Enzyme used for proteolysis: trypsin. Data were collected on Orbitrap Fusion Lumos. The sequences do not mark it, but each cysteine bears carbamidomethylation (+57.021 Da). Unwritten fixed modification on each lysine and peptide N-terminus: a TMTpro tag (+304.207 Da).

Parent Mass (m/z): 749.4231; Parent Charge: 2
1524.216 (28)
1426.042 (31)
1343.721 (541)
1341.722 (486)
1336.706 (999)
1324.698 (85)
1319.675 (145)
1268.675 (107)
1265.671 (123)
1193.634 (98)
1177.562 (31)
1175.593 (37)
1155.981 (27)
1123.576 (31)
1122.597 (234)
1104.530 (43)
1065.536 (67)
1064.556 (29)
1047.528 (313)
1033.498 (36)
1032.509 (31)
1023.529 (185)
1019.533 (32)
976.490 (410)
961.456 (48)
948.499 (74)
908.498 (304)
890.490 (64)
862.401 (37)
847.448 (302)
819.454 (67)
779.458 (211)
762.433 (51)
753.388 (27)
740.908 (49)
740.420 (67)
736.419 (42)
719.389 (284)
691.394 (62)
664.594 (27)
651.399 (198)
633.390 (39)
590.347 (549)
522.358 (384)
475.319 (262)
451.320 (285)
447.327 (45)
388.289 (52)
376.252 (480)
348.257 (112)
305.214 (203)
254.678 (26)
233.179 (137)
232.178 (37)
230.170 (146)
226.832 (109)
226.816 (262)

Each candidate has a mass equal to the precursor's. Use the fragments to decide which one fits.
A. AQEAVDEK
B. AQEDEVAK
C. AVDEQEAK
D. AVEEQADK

Choice C (AVDEQEAK). Matched b and y ions stand at 4 for A, 6 for B, 14 for C and 6 for D.

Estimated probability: 0.99
Matched peaks: 305.214: whole tag, 348.257: a1, 376.252: b1, 447.327: a2, 451.320: y1, 475.319: b2, 522.358: y2, 590.347: b3, 633.390: y3-H2O, 651.399: y3, 691.394: a4, 719.389: b4, 740.420: precursor-H2O 2+, 740.908: precursor-NH3 2+, 762.433: y4-NH3, 779.458: y4, 819.454: a5, 847.448: b5, 890.490: y5-H2O, 908.498: y5, 948.499: a6, 976.490: b6, 1019.533: a7, 1023.529: y6, 1047.528: b7, 1122.597: y7